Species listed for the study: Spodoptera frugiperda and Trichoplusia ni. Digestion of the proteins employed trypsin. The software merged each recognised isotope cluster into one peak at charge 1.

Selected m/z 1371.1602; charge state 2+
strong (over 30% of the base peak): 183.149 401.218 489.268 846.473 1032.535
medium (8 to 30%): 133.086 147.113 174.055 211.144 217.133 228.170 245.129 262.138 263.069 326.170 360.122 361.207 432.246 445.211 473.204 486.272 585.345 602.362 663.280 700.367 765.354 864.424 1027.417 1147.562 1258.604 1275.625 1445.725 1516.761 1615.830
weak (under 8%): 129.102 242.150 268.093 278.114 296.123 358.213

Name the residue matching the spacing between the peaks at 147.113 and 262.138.
For a gap of 115.025, the match is aspartate (D), with residue mass 115.027.

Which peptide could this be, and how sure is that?
M(ox)DPLW(kyn)SNYVVAGIQDGEPFLGAVDK
Match probability: 90%

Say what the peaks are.
129.10: y1-18
147.11: y1
183.15: internal PL-28
211.14: internal PL
217.13: internal PF-28
242.15: internal IQ
245.13: internal PF
262.14: y2
263.07: b2
278.11: internal W(kyn)S
296.12: b3-64
326.17: internal DPL
358.21: internal PFL
360.12: b3
361.21: y3
401.22: internal PLW(kyn)
432.25: y4
445.21: a4
473.20: b4
486.27: internal PFLGA
489.27: y5
663.28: b5
765.35: internal PLW(kyn)SNY
846.47: y8
1027.42: b8
1032.54: y10
1147.56: y11
1258.60: y12-17
1275.63: y12
1445.73: y14
1516.76: y15
1615.83: y16